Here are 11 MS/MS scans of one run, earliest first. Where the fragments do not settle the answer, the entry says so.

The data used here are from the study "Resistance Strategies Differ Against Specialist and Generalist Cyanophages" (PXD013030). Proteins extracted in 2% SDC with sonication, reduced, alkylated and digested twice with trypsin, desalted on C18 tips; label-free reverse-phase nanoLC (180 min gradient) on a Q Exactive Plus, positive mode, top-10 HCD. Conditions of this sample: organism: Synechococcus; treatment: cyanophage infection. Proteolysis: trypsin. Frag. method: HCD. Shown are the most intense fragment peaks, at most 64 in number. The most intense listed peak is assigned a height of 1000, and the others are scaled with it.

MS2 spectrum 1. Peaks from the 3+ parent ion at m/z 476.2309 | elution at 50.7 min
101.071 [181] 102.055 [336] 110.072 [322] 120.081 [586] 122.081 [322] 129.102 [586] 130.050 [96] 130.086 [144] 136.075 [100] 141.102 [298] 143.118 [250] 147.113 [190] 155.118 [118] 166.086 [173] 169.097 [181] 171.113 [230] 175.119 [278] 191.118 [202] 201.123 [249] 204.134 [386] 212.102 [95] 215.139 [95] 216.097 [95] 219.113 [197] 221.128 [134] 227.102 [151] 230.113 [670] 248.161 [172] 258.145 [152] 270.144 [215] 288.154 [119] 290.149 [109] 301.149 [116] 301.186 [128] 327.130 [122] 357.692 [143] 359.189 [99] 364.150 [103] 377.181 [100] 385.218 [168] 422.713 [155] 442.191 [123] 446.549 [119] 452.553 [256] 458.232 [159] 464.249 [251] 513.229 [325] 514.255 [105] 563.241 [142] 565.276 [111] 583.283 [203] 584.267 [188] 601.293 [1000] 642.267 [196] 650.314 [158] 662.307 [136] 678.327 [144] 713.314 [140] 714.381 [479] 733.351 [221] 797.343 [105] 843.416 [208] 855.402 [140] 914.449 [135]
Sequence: APQ[+0.9840]SQAEISEHTK
Chance of being right: 0.95
Calculated monoisotopic mass: 1425.6736 Da; Intensity explained: 48%
Marked peaks: y5 = 601.293; y1-18 = 129.102; y6 = 714.381; immonium E = 102.055; b5 = 513.229; immonium H = 110.072; a2 = 141.102; y12^3 = 452.553; a3 = 270.144; y7 = 843.416; y5-18 = 583.283; y1 = 147.113; b6 = 584.267; immonium Q = 101.071; b2 = 169.097; y2 = 248.161; y3 = 385.218; y12^2 = 678.327; y1-17 = 130.086; y6^2 = 357.692; b7 = 713.314; y8 = 914.449; int PQ[+0.9840]SQ = 442.191; y5^2 = 301.149; y10^2 = 565.276; y4 = 514.255

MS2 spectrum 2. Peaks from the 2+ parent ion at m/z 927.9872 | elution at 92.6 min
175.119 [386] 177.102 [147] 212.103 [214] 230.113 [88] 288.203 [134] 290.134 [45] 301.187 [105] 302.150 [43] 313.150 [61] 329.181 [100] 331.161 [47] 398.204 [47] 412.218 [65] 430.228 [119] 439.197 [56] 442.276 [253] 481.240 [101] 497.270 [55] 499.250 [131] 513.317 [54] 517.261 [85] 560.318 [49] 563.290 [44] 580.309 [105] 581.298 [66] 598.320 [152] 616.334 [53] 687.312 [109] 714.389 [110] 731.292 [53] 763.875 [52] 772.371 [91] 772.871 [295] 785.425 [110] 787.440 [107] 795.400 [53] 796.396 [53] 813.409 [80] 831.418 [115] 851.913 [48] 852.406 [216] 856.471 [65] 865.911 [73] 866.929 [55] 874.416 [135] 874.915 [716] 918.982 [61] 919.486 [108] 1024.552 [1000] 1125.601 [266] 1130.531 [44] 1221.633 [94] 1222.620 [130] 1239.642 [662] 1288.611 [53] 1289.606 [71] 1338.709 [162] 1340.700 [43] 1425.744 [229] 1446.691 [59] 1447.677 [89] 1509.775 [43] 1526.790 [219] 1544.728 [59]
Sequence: not identified

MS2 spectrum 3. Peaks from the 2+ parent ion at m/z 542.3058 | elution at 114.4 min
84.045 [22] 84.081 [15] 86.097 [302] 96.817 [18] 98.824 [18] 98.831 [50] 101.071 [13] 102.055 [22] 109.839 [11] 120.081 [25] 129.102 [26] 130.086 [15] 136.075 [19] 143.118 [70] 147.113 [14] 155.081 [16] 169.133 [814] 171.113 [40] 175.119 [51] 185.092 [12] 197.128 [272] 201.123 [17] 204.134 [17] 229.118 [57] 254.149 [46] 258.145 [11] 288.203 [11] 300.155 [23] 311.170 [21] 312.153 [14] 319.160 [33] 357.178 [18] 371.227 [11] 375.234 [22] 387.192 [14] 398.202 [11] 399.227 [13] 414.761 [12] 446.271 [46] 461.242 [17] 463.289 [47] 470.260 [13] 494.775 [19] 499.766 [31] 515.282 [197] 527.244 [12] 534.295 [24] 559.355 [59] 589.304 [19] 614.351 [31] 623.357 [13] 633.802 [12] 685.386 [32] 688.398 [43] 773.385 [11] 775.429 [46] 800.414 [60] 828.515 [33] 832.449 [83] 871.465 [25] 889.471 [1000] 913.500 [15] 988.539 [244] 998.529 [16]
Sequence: GLIDAVPVD[+57.0215]K
Chance of being right: 0.75
Marked peaks: immonium L/I = 86.097; y4 = 515.282; a2 = 143.118; y7 = 800.414; b2 = 171.113; y2 = 319.160; y6 = 685.386; y5 = 614.351; y1-18 = 129.102; immonium K-17 = 84.081; y1-17 = 130.086; y8 = 913.500; y1 = 147.113; b4 = 399.227; b5 = 470.260; a4 = 371.227

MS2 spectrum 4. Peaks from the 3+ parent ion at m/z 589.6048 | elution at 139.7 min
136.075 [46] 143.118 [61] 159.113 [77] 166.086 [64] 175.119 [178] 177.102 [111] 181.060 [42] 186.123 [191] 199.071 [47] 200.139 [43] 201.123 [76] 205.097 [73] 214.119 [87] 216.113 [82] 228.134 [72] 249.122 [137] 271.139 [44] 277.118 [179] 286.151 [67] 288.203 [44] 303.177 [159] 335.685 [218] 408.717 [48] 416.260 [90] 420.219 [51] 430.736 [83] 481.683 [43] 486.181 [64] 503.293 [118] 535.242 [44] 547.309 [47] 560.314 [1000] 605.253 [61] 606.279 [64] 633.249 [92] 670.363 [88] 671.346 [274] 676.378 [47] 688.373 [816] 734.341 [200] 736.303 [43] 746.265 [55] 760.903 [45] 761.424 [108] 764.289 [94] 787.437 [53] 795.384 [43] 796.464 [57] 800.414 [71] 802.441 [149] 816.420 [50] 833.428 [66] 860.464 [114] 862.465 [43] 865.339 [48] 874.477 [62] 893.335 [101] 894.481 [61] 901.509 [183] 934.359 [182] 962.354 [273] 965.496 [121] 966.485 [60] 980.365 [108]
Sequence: FPS[+27.9949]ASDMESVQGSIQR
Chance of being right: 0.35
Close rivals: FPSAS[+27.9949]DMESVQGSIQR, probability 0.35; [+27.9949]-FPSASDMESVQGSIQR, probability 0.15
Positional isomers that this scan does not fully resolve.
Marked peaks, assuming the first: y5 = 560.314; y6 = 688.373; y6-17 = 671.346; b9-18 = 962.354; y6-18^2 = 335.685; y1 = 175.119; y2 = 303.177; y4 = 503.293; b9 = 980.365; b8 = 893.335; b7 = 764.289; b6 = 633.249; y3 = 416.260; y6-18 = 670.363; int SI = 201.123; int VQ = 228.134; y2-17 = 286.151; int PS[+27.9949]ASD = 486.181; y8 = 874.477; a6 = 605.253; y7 = 787.437; a8 = 865.339; int VQ-28 = 200.139

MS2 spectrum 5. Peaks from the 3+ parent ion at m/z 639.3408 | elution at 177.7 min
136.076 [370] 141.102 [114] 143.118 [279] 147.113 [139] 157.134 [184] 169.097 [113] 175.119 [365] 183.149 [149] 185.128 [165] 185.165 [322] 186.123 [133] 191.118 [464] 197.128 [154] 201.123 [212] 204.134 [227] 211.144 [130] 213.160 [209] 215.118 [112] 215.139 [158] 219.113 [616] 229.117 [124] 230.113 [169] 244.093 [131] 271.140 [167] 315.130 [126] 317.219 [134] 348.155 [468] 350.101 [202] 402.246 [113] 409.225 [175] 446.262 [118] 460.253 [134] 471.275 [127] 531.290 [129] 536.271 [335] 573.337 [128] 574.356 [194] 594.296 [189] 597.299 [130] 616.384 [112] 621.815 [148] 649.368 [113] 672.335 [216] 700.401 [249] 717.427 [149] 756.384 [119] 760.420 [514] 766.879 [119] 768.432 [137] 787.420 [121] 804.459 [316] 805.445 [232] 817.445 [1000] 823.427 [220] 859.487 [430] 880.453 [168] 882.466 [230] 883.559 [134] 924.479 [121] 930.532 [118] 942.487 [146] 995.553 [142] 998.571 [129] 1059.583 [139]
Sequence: TQLQGQ[+0.9840]VDQLSTTIINR
Chance of being right: 0.40
Close rivals: TQLQ[+0.9840]GQVDQLSTTIINR, probability 0.35; TQLQGQVDQ[+0.9840]LSTTIINR, probability 0.05
Positional isomers that this scan does not fully resolve.
Marked peaks, assuming the first: y1 = 175.119; y7 = 804.459; y6-17 = 700.401; b2 = 230.113; y6 = 717.427; y14^2 = 787.420; b7 = 756.384; y3 = 402.246; y5 = 616.384

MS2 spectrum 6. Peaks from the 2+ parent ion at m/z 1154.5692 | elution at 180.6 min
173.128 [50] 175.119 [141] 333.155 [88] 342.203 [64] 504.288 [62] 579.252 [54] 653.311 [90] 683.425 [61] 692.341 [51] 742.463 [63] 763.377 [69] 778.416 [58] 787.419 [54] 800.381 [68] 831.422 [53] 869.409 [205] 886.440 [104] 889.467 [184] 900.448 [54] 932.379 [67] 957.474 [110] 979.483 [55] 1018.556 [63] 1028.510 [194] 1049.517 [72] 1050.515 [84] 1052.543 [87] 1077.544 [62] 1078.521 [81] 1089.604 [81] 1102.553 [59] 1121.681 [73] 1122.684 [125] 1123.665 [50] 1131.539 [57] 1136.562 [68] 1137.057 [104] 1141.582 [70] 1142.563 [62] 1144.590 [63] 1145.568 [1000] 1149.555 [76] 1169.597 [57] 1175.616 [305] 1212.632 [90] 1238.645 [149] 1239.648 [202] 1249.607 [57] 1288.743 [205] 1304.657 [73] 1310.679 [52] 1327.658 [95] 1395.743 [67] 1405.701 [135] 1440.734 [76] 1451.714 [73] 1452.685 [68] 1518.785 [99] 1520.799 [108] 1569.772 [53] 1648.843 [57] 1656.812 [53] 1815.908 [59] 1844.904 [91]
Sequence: DILLENC[+57.0215]SLTATNVALQEM[+15.9949]R at M+1
Chance of being right: 0.80
Close rivals: DILLENC[+57.0215]SLTATN[+0.9840]VALQEM[+15.9949]R, probability 0.05
A deamidated peptide is hard to tell from a heavier isotope of the unmodified one.
Marked peaks, assuming the first: y1 = 175.119; y6 = 763.377; b3 = 342.203; y9 = 1077.544; y10-17 = 1131.539; y4 = 579.252; y5 = 692.341

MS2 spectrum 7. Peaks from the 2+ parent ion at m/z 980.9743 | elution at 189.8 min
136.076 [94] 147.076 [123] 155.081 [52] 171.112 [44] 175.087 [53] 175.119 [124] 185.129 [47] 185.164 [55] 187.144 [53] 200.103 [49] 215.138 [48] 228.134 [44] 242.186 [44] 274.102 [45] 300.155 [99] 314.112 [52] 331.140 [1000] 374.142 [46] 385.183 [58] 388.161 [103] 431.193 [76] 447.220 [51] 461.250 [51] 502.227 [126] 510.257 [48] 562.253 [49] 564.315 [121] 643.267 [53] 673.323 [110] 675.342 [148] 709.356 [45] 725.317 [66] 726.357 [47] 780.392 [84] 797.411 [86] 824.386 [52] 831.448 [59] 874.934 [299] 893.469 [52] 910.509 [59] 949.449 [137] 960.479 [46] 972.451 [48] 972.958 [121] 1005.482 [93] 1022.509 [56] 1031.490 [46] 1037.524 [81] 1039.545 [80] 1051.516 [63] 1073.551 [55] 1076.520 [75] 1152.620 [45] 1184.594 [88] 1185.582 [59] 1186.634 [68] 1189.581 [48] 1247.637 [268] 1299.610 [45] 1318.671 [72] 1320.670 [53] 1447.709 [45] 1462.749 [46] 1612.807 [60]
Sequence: LGELNAQALELM[+15.9949]AANGW[+15.9949]Q
Chance of being right: 0.40
Marked peaks: y2-18 = 331.140; y1 = 147.076; y3-18 = 388.161; b3 = 300.155; b8 = 797.411; b8-17 = 780.392; b10 = 1039.545; b16 = 1612.807; b9 = 910.509; b10-17 = 1022.509; b9-17 = 893.469; b5-17 = 510.257; p-17^2 = 972.451; b7-17 = 709.356; b11 = 1152.620; b2 = 171.112

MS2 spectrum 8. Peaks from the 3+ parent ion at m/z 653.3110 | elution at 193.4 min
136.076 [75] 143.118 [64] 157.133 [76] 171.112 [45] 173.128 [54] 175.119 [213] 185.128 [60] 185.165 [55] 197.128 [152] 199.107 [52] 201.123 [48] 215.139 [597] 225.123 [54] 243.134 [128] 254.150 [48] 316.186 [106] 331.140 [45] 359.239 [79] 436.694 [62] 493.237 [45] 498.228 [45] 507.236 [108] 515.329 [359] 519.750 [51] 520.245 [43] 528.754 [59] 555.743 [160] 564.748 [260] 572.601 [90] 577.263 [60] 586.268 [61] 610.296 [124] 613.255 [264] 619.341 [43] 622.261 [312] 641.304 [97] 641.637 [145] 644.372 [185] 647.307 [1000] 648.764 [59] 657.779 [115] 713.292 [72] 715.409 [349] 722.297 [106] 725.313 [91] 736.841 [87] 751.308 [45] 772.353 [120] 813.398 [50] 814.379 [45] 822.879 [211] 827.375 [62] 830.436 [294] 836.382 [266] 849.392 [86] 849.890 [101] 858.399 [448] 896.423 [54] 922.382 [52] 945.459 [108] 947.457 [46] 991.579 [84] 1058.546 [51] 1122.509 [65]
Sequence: no reliable match

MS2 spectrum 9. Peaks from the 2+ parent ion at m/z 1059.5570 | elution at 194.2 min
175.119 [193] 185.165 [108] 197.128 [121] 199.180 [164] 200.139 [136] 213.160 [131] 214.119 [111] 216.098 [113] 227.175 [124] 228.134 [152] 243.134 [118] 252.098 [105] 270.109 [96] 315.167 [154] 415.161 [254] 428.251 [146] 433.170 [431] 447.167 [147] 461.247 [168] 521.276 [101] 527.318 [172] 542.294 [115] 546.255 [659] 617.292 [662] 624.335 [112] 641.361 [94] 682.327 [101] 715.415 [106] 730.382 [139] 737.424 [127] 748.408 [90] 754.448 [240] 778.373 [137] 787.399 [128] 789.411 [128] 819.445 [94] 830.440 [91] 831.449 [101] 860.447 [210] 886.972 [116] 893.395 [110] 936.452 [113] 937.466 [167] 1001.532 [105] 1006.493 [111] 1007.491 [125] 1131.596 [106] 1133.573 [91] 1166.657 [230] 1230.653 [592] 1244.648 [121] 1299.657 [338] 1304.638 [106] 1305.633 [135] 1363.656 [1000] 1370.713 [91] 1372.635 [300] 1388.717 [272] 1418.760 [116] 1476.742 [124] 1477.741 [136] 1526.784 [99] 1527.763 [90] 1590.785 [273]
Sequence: LVTNVNLPLM[+15.9949]LDSTEWQK at M+1
Chance of being right: 0.95
Calculated monoisotopic mass: 2116.0874 Da; Intensity explained: 34%
Marked peaks: y11 = 1363.656; y11-64 = 1299.657; y13 = 1590.785; b7 = 754.448; b5 = 527.318; y3 = 461.247; int VTN = 315.167; b4 = 428.251; y6 = 778.373; y12+i = 1477.741; b2 = 213.160; b7-17 = 737.424; y8+i = 1007.491; y12 = 1476.742; b6-17 = 624.335; y8 = 1006.493; y7 = 893.395; a2 = 185.165; y11^2 = 682.327; y13-64 = 1526.784; b6 = 641.361

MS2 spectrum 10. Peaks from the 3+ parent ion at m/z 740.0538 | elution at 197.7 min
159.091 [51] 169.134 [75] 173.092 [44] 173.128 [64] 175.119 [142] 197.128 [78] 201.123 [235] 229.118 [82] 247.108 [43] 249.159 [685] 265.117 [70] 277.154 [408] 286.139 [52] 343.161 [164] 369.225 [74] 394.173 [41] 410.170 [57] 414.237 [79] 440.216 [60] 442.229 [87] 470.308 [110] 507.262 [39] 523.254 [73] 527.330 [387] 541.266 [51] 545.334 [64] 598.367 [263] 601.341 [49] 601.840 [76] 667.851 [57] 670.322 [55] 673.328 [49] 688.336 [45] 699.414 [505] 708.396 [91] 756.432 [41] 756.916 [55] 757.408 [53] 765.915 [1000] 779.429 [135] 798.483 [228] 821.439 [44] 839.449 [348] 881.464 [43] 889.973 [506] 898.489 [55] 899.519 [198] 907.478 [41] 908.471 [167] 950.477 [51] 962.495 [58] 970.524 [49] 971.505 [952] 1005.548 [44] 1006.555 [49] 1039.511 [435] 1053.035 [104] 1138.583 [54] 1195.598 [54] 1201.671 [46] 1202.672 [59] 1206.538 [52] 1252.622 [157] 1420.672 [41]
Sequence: LYYTFPVGENLTVTAGPVVR with a sodium ion in place of a proton (+21.982 Da); the site is not settled
Chance of being right: 0.90
Marked peaks: y15^2 = 765.915; y18^2 = 971.505; a2 = 249.159; y17^2 = 889.973; y7 = 699.414; b2 = 277.154; y5 = 527.330; y16^2 = 839.449; y6 = 598.367; int TV = 201.123; y8 = 798.483; y1 = 175.119; y4 = 470.308; y19^2 = 1053.035; int PV = 197.128; int PV-28 = 169.134; b4-18 = 523.254; int YT = 265.117; int TV-28 = 173.128; b3 = 440.216; y18-18^2 = 962.495; y13^2 = 667.851; b5-18 = 670.322; y15-18^2 = 756.916; y15-17^2 = 757.408; b10 = 1206.538; b4 = 541.266; b5 = 688.336; int TA = 173.092; y17-17^2 = 881.464; int YT-18 = 247.108; b12 = 1420.672

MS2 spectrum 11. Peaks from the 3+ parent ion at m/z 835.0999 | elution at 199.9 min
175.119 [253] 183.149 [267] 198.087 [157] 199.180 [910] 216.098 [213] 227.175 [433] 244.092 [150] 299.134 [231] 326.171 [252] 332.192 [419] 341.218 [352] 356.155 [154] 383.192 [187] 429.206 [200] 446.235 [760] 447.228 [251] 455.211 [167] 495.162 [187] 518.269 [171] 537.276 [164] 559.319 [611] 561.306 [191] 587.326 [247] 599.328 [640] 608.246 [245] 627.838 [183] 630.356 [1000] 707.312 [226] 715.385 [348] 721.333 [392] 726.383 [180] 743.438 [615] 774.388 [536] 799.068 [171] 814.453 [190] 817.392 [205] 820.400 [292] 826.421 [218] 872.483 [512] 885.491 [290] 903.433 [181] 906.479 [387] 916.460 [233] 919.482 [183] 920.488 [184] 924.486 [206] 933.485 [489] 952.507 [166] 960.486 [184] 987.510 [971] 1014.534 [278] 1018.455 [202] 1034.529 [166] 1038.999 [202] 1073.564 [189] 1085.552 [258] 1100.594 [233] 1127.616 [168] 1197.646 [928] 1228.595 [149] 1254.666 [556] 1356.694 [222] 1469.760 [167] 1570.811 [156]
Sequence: unknown